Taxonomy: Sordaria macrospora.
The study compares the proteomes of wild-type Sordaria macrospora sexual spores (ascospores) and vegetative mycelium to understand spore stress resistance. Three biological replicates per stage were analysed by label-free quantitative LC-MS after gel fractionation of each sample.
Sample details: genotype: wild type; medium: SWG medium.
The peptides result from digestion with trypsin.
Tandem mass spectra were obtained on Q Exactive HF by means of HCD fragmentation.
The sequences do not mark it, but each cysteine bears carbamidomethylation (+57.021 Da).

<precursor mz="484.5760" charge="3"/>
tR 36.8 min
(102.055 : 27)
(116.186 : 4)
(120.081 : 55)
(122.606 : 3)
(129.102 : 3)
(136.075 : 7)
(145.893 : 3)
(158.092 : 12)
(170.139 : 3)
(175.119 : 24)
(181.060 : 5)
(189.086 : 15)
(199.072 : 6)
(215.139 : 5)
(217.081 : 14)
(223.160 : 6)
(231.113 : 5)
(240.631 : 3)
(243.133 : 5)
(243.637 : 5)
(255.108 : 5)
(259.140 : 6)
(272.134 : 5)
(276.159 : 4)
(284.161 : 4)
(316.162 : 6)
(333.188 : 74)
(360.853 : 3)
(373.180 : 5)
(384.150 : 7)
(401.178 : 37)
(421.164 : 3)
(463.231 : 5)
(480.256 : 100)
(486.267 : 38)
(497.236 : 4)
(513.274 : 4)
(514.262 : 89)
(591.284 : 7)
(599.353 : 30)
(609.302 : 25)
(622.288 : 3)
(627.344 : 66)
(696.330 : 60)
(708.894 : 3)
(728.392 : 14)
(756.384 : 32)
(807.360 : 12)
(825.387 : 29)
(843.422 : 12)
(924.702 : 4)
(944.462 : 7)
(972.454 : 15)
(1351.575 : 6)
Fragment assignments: 175.119 [y1 +R], 333.188 [y3 +GT], 480.256 [y4 +F], 240.631 [y4++], 609.302 [y5 +E], 696.330 [y6 +S], 272.134 [b2 +DR], 401.178 [b3 +E], 514.262 [b4 +I], 627.344 [b5 +L], 756.384 [b6 +E], 843.422 [b7 +S], 972.454 [b8 +E], 158.092 [y1-NH3], 259.140 [y2-NH3], 316.162 [y3-NH3], 463.231 [y4-NH3], 591.284 [y5-H2O], 807.360 [y7-H2O], 255.108 [b2-NH3], 384.150 [b3-NH3], 497.236 [b4-NH3], 373.180 [a3], 486.267 [a4], 599.353 [a5], 728.392 [a6], 944.462 [a8], 189.086 [int. ES-CO], 199.072 [int. ES-H2O], 215.139 [int. EI-CO], 217.081 [int. ES], 243.133 [int. EI], 102.055 [Imm-E], 120.081 [Imm-F]
Ranking:
* DREILESEFGTR | almost certain
PTMs: none
Theoretical neutral mass: 1450.7052 Da
Precursor error: +0.7 ppm
Bond coverage: 9 of 11
Taxon: Sordaria macrospora
Precursor neutral mass: 1450.706 Da
Residues the ladder does not order: D1-R2, G10-T11